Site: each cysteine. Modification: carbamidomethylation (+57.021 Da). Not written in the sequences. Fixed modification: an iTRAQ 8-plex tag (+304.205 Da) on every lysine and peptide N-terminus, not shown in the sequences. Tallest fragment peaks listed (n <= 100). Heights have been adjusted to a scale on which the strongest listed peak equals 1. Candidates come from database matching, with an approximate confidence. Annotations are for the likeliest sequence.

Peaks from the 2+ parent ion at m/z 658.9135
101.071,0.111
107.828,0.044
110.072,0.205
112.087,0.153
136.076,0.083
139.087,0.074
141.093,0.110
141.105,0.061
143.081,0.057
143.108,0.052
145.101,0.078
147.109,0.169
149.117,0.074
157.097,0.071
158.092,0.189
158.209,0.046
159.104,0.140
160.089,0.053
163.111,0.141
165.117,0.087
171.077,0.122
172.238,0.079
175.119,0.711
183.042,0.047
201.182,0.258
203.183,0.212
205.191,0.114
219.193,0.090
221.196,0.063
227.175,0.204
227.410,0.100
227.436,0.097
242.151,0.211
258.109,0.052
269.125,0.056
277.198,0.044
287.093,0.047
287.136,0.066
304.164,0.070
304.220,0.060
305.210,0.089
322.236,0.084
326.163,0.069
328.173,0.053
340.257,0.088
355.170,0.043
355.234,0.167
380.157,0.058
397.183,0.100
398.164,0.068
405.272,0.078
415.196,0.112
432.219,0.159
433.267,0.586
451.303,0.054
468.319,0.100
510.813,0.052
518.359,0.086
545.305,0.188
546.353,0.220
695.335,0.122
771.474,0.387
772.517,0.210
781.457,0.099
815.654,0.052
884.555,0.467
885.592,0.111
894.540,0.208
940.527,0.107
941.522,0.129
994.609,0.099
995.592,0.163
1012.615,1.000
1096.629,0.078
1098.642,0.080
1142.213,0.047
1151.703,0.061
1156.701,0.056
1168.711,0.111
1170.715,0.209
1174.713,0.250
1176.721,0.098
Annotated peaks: 175.119 -> y1+ | 304.164 -> y2+ | 432.219 -> y3+ | 545.305 -> y4+ | 771.474 -> y6+ | 884.555 -> y7+ | 433.267 -> b1+ | 546.353 -> b2+ | 772.517 -> b4+ | 885.592 -> b5+ | 158.092 -> y1-NH3+ | 287.136 -> y2-NH3+ | 415.196 -> y3-NH3+ | 405.272 -> a1+ | 518.359 -> a2+ | 340.257 -> LLL internal | 355.234 -> LIQ internal | 468.319 -> LLIQ internal | 101.071 -> Q immonium | 112.087 -> R-NH3 immonium | 305.210 -> tag ion
What it could be:
* QLLLIQER (0.99)
Chemical formula: C52[13C]7H105N16[15N]O16
Mass error: -0.4 ppm
Share of listed intensity explained: 38%
Precursor neutral mass: 1315.812 Da

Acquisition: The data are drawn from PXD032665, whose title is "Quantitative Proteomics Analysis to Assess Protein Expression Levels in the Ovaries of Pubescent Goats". Taxon: Capra hircus. Experimental condition: strain: Anhui white goat; material: ovary; itraq mix: prepubertal and pubertal ovaries. Cleavage enzyme: trypsin. Spectra from Q Exactive HF.